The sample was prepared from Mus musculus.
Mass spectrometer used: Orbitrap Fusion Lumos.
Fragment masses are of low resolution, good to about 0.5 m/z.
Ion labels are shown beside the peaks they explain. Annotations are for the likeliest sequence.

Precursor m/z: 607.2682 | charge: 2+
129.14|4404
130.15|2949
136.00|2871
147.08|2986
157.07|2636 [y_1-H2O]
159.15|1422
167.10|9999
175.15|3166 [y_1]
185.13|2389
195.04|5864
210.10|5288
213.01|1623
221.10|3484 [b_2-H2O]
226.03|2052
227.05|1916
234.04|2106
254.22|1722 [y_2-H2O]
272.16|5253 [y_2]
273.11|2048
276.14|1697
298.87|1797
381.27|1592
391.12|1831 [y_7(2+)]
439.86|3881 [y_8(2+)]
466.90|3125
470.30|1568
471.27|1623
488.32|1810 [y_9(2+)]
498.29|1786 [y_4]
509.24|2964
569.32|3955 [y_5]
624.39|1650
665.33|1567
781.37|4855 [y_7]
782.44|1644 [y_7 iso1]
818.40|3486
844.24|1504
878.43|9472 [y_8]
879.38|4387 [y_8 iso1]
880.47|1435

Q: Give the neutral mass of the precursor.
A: 1212.522 Da [(m/z − 1.00728) × 2].

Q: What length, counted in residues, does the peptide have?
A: 11 residues in total.

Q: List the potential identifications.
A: AS[Phospho]PPPDAPEPR (prob. 0.99)